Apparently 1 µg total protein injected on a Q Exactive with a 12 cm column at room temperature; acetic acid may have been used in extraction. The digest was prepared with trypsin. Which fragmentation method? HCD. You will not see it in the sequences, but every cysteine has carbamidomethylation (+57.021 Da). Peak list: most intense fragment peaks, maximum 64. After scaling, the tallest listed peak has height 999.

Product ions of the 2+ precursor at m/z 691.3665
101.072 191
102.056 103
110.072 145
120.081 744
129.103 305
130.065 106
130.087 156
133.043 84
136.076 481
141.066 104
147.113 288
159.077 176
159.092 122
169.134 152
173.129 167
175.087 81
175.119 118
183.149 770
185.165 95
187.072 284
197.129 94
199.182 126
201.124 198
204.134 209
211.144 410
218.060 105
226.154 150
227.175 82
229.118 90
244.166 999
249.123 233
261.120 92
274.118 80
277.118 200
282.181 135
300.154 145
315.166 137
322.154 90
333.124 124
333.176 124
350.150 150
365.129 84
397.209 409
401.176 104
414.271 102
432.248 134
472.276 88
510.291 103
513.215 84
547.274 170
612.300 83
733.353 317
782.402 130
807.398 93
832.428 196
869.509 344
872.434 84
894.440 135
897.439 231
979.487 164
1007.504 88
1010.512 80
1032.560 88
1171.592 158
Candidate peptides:
- PLADIADVDIDPK (near certain)
Mods: none | Backbone bonds with an ion: 7 of 12 | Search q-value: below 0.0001 | Neutral mass: 1380.718 Da
Labelled peaks: 129.103 = y1-H2O, 130.087 = y1-NH3, 147.113 = y1, 183.149 = a2, 211.144 = b2, 226.154 = y2-H2O, 244.166 = y2, 282.181 = b3, 300.154 = internal LAD, 397.209 = b4, 472.276 = y4, 510.291 = b5, 872.434 = y8, 1171.592 = y11
Further peaks fit a co-eluting peptide: GEGCFVWDVEGK (2+), giving 187.072 = b2, 204.134 = y2, 333.176 = y3, 432.248 = y4, 547.274 = y5, 733.353 = y6, 979.487 = y8